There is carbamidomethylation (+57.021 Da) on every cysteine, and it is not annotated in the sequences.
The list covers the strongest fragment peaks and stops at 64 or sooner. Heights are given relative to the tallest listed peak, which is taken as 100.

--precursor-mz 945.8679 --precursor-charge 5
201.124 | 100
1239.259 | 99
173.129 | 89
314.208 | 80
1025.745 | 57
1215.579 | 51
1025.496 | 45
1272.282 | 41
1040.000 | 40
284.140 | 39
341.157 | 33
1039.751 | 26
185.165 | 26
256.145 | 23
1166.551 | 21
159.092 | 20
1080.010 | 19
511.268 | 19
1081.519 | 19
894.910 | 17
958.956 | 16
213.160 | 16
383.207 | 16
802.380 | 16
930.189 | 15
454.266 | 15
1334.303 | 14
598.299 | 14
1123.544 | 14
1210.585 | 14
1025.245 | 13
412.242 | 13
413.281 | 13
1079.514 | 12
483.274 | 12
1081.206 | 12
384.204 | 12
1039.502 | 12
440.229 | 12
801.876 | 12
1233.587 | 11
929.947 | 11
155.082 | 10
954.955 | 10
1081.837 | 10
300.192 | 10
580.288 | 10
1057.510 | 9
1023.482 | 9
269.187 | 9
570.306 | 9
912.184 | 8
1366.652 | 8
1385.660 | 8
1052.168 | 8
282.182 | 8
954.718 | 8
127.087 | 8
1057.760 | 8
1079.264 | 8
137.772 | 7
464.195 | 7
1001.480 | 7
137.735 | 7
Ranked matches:
1) SIIVSAGPWVAFEQSNFRGEMFILEKGEYPRWNTWSSSYR (prob. 90%)
Theoretical neutral mass: 4724.2911 Da
Precursor error: +2.5 ppm
Intensity explained: 61%
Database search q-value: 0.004
Source protein: Beta-crystallin B1 (CRYBB1, P53674)
Location: 93-132
Peak labels: 127.087 is int(GP-CO), 155.082 is int(GP), 159.092 is W immonium, 173.129 is a2, 185.165 is int(IV-CO), 201.124 is b2, 213.160 is int(IV), 256.145 is int(PW-CO), 282.182 is int(IVS-H2O), 284.140 is int(PW), 300.192 is int(IVS), 314.208 is b3, 383.207 is int(PWV), 413.281 is b4, 440.229 is int(GPWV), 801.876 is y12++, 802.380 is y12++ iso1, 894.910 is y14++, 958.956 is y15++, 1023.482 is y16++, 1080.010 is y17++, 1123.544 is y27+++, 1166.551 is y28+++, 1215.579 is y29+++, 1239.259 is y30+++, 1272.282 is y31+++, 1334.303 is y32+++, 1366.652 is y33+++, 1385.660 is y34+++

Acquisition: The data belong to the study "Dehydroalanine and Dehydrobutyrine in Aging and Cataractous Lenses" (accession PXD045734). The sample was obtained from Homo sapiens. Recorded for this sample: material: lens fiber cells; extract: urea-soluble fraction. The digesting enzyme was trypsin. Data were collected with HCD fragmentation on Q Exactive.